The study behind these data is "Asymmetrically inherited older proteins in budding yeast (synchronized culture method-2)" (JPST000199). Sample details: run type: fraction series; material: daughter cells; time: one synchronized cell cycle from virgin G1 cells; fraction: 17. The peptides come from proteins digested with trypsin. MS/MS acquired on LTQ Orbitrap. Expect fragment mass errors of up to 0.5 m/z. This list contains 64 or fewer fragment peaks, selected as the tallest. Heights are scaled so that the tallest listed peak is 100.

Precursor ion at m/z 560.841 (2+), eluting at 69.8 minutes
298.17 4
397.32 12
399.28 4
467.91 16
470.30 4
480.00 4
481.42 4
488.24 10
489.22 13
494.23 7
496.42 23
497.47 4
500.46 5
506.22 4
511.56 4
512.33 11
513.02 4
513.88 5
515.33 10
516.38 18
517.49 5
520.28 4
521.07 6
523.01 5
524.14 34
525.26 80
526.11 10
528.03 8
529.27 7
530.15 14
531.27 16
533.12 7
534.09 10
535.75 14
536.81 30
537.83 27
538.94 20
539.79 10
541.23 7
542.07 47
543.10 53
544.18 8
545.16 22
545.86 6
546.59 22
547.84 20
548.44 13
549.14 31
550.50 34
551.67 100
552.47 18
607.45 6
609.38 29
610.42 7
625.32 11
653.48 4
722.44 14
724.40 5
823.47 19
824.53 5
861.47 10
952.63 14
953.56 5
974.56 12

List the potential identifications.
APETLLVHLK [very strong]

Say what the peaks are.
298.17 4 b3
397.32 12 y3
399.28 4 b4
467.91 16 unknown
470.30 4 unknown
480.00 4 unknown
481.42 4 unknown
488.24 10 unknown
489.22 13 unknown
494.23 7 b5-H2O
496.42 23 y4
497.47 4 y4 iso1
500.46 5 unknown
506.22 4 unknown
511.56 4 unknown
512.33 11 b5
513.02 4 unknown
513.88 5 unknown
515.33 10 unknown
516.38 18 unknown
517.49 5 unknown
520.28 4 unknown
521.07 6 unknown
523.01 5 unknown
524.14 34 unknown
525.26 80 y9++
526.11 10 unknown
528.03 8 unknown
529.27 7 unknown
530.15 14 unknown
531.27 16 unknown
533.12 7 unknown
534.09 10 unknown
535.75 14 unknown
536.81 30 unknown
537.83 27 unknown
538.94 20 unknown
539.79 10 unknown
541.23 7 unknown
542.07 47 unknown
543.10 53 unknown
544.18 8 unknown
545.16 22 unknown
545.86 6 unknown
546.59 22 unknown
547.84 20 unknown
548.44 13 unknown
549.14 31 unknown
550.50 34 unknown
551.67 100 precursor-H2O++
552.47 18 unknown
607.45 6 b6-H2O
609.38 29 y5
610.42 7 y5 iso1
625.32 11 b6
653.48 4 unknown
722.44 14 y6
724.40 5 b7
823.47 19 y7
824.53 5 y7 iso1
861.47 10 b8
952.63 14 y8
953.56 5 y8 iso1
974.56 12 b9

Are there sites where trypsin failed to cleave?
Missed cleavages: none.

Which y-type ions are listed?
y3, y4, y5, y6, y7, y8 and y9.

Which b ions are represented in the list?
b3, b4, b5, b6, b7, b8 and b9.

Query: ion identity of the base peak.
The ion at m/z 551.67 is precursor-H2O++, corresponding to the whole peptide after loss of water.